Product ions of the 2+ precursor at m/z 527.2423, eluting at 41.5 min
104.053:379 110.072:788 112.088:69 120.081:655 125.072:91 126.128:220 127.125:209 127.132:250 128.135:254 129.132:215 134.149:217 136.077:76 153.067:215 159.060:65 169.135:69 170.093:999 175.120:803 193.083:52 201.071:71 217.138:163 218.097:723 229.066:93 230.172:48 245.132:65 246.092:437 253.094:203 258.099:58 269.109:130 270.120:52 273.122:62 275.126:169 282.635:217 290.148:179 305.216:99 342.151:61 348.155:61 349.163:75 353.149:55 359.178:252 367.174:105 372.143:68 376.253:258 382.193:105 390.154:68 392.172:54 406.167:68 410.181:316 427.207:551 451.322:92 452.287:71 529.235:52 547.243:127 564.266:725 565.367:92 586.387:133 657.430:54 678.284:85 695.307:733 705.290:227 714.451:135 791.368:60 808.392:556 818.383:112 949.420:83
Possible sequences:
1. NMLMHHDR (prob. 99%)
Mods: none; Theoretical neutral mass: 1052.4644 Da; Precursor error: +5.4 ppm; Intensity explained: 60%; Backbone bonds with an ion: 6 of 7; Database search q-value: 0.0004; Residues whose order the peaks leave open: N1-M2
Fragment matches:
104.053 379 imm(M)
110.072 788 imm(H)
112.088 69 imm(R-NH3)
120.081 655 none
125.072 91 none
126.128 220 none
127.125 209 none
127.132 250 none
128.135 254 none
129.132 215 none
134.149 217 none
136.077 76 none
153.067 215 none
159.060 65 none
169.135 69 none
170.093 999 none
175.120 803 y1
193.083 52 none
201.071 71 none
217.138 163 int. ML-CO
218.097 723 a2
229.066 93 b2-NH3
230.172 48 none
245.132 65 int. ML
246.092 437 b2
253.094 203 int. HD
258.099 58 none
269.109 130 int. MH
270.120 52 none
273.122 62 y2-NH3
275.126 169 int. HH
282.635 217 y4++
290.148 179 y2
305.216 99 none
342.151 61 b3-NH3
348.155 61 y5++
349.163 75 none
353.149 55 none
359.178 252 b3
367.174 105 none
372.143 68 none
376.253 258 none
382.193 105 int. LMH
390.154 68 int. HHD
392.172 54 none
406.167 68 int. MHH
410.181 316 y3-NH3
427.207 551 y3
451.322 92 none
452.287 71 none
529.235 52 none
547.243 127 y4-NH3
564.266 725 y4
565.367 92 none
586.387 133 none
657.430 54 none
678.284 85 y5-NH3
695.307 733 y5
705.290 227 none
714.451 135 none
791.368 60 y6-NH3
808.392 556 y6
818.383 112 none
949.420 83 none

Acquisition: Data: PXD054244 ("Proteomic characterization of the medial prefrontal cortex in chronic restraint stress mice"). Origin (species): Mus musculus. Recorded for this sample: material: medial prefrontal cortex. The digest was prepared with trypsin. The measurements were made on Orbitrap Fusion Lumos.